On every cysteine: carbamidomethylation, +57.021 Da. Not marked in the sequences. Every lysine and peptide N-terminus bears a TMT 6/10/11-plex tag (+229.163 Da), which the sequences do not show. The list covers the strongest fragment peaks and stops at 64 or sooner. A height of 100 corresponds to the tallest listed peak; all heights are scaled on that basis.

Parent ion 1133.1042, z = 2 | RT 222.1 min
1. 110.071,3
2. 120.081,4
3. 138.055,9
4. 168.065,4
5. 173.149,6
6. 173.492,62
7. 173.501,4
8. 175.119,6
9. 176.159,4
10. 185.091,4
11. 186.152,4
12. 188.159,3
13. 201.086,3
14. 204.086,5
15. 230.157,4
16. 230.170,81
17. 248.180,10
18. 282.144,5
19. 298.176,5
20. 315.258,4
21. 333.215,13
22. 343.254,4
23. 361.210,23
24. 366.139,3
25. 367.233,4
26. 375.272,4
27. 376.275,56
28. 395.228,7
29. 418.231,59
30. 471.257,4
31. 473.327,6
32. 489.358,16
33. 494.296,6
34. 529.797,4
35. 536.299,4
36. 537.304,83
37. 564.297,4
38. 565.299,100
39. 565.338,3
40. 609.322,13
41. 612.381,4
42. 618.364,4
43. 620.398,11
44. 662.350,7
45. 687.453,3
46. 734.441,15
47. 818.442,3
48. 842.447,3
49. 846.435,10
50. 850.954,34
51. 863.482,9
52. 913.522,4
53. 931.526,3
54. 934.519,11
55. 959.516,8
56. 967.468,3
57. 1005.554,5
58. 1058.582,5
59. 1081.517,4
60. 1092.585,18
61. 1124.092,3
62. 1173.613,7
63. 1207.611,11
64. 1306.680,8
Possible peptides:
  MGFPPSIVDSAAENMIK [high]
Mods: only the fixed ones | Chemical formula: C95[13C]8H167N21[15N]2O29S2 | Theoretical neutral mass: 2264.1951 Da | Precursor error: -0.5 ppm | Explained intensity: 77% | Protein match: Succinate--CoA ligase [ADP-forming] subunit beta, mitochondrial (SUCLA2, O97580) | Residues: 188-204 | Precursor neutral mass: 2264.194 Da | Residues whose order the peaks leave open: P5-S6
Fragment matches: 565.30 [b3], 537.30 [a3], 230.17 [cleaved tag], 418.23 [b2], 376.28 [y1], 850.95 [y14(2+)], 361.21 [b1], 1092.59 [y8], 489.36 [y2], 734.44 [y4], 333.22 [a1], 609.32 [int. PPSIVD], 934.52 [y6], 620.40 [y3], 1207.61 [y9], 846.44 [b6], 863.48 [y5], 1306.68 [y10], 959.52 [b7], 395.23 [int. PPSI], 1173.61 [b9], 662.35 [b4], 494.30 [int. PPSIV], 282.14 [int. PPS], 298.18 [int. PSI], 1005.55 [y7], 1058.58 [b8], 120.08 [imm F], 185.09 [int. PS], 842.45 [y14-NH3(2+)], 1124.09 [prec-H2O(2+)], 201.09 [int. AE], 818.44 [a6], 931.53 [a7]

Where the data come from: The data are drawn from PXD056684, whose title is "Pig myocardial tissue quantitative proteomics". Source organism: Sus scrofa domesticus. The sample: strain: Large White; material: myocardial tissue. Protein digestion was performed with trypsin. Acquisition details: instrument Orbitrap Fusion, fragmentation HCD.